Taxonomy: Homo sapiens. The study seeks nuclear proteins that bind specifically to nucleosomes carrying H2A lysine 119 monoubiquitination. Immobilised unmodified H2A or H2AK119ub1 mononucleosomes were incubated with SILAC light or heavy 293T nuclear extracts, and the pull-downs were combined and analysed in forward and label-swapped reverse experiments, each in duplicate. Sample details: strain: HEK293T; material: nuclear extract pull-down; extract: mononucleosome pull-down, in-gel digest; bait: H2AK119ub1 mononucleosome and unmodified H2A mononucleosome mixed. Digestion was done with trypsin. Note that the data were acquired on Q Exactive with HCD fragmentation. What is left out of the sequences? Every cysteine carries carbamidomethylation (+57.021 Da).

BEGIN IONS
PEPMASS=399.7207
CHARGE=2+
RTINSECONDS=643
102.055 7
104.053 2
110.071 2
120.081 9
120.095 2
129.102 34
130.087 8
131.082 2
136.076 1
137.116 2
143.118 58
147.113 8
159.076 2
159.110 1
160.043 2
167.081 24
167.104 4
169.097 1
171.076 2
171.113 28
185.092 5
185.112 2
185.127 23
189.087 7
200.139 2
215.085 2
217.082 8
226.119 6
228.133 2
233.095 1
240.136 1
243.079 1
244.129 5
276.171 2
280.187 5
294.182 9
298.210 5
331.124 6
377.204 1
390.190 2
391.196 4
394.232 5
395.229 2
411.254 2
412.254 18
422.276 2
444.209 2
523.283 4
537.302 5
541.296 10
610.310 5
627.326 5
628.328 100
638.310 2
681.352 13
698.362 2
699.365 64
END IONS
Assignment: VASENLR[Label:13C(6)15N(4)]
P(correct): 99%
Alternatives: n/a
Modified residues: a heavy SILAC label on R7
Calculated monoisotopic mass: 797.4271 Da
Error: -0.3 ppm
Share of listed intensity explained: 67%
Bonds covered: 6 of 6
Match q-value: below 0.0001
Species: Homo sapiens
Order not shown by the fragments: none
Annotated peaks:
102.055  Imm-E
131.082  internal-AS-CO
143.118  a2
159.076  internal-AS
171.113  b2
185.127  y1
189.087  internal-SE-CO
200.139  internal-NL-CO
217.082  internal-SE
228.133  internal-NL
240.136  b3-H2O
298.210  y2
331.124  internal-SEN
395.229  y3-NH3
412.254  y3
444.209  internal-SENL
523.283  y4-H2O
541.296  y4
628.328  y5
681.352  y6-H2O
699.365  y6